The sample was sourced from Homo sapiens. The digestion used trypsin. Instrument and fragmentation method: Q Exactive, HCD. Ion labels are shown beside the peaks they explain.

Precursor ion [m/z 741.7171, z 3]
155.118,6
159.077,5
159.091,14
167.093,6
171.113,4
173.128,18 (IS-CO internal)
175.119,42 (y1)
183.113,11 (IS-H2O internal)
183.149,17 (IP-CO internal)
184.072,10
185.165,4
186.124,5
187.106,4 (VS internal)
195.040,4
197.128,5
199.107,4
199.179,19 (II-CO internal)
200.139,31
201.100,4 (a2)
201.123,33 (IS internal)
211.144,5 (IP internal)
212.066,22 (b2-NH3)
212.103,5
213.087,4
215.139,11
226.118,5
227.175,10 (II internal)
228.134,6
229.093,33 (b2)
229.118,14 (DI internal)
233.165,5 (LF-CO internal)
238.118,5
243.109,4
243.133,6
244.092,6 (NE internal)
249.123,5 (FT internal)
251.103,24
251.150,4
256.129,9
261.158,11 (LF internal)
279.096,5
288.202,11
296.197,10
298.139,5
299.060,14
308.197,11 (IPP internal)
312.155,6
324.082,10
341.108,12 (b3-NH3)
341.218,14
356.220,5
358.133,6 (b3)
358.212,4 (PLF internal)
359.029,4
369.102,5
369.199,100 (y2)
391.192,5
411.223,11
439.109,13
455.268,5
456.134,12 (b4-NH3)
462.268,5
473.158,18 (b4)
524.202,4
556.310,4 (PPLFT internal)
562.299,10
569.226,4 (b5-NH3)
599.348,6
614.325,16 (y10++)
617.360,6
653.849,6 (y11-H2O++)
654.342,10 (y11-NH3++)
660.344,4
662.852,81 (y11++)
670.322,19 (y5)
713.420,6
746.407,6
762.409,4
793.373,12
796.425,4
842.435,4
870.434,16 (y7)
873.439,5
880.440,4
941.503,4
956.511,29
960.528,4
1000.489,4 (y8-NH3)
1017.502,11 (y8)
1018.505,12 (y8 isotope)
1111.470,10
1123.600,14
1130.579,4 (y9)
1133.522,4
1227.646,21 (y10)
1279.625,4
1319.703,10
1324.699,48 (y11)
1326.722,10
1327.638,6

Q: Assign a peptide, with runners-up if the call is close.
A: NNEDISIIPPLFTVSVDH(cam)R [high, 90%]

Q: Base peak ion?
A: m/z 369.199 is due to y2, that is, the last 2 residues (HR), charge 1+.

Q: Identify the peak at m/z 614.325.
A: m/z 614.325 is due to y10++, that is, the last 10 residues (PLFTVSVDHR), charge 2+.

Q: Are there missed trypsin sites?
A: It has none.

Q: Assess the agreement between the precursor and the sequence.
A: By calculation the m/z is 741.7183, which means an error of -1.7 ppm.